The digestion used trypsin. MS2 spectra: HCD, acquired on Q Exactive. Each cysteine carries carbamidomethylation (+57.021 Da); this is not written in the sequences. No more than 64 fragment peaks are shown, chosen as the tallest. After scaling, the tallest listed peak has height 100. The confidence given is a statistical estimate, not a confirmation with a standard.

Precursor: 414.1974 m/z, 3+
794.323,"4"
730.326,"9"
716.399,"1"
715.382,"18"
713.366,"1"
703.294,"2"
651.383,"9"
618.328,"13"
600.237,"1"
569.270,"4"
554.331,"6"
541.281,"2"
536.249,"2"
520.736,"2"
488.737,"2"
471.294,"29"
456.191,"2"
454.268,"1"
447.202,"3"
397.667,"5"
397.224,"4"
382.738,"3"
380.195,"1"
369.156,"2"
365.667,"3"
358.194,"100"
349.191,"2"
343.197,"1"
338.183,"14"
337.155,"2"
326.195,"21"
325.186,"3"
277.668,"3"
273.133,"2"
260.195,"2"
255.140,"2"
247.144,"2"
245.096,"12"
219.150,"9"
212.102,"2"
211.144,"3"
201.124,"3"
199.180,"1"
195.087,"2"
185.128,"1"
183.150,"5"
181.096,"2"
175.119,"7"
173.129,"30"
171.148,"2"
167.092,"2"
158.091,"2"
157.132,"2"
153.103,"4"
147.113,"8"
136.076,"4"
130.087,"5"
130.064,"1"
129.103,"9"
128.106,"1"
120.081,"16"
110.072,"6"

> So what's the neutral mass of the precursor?
Evaluating 3 × (m/z − 1.00728) gives 1239.570 Da.

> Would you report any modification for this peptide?
Yes, the peptide bears oxidation on M7.

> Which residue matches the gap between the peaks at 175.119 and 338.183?
Here the gap is 163.064, a match for tyrosine (Y) with its residue mass of 163.063.

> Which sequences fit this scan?
* SLFVGHM[Oxidation]DYR (99%)

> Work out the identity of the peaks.
y1 175.119; y2 338.183; y5++ 369.156; y6 794.323; y6++ 397.667; y7++ 447.202; y8++ 520.736; b2 201.124; y1-NH3 158.091; y4-CH4SO 536.249; y5-CH4SO++ 337.155; y6-CH4SO 730.326; y6-CH4SO++ 365.667; y8-CH4SO++ 488.737; a2 173.129; Imm-H 110.072; Imm-F 120.081; Imm-Y 136.076